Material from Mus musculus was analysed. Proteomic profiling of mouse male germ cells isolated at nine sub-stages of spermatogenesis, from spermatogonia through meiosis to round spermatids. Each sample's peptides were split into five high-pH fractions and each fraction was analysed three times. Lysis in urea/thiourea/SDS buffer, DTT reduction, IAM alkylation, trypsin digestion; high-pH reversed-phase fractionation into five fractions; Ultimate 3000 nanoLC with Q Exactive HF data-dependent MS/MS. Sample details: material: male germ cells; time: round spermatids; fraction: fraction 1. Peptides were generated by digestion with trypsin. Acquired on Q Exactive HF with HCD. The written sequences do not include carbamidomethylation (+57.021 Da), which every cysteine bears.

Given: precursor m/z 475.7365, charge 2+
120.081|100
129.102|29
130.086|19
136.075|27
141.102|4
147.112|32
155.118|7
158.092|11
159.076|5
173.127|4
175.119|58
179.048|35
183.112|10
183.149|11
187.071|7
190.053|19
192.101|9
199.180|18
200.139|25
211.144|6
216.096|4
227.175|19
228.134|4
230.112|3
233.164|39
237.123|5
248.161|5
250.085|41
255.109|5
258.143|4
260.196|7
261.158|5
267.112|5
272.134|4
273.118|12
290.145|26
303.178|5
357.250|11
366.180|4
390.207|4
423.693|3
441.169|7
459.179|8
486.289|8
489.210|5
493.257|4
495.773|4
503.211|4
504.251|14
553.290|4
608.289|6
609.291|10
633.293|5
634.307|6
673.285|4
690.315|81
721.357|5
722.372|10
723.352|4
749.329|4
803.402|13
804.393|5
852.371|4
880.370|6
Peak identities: 120.081: F immonium, 690.315: y6, 175.119: y1, 233.164: a2, 504.251: y4, 803.402: y7, 158.092: y1-NH3, 459.179: int ENTN, 261.158: b2, 633.293: y5, 673.285: y6-NH3, 272.134: y2-NH3, 390.207: y3
Peptide: FLGENTNR
Estimated probability: 99%
Alternatives: none
Elemental formula: C40H63N13O14 | Mass error: -3.5 ppm | From protein: Leucine-rich repeat-containing protein 49 (Lrrc49, Q91YK0) | Measured neutral mass: 949.458 Da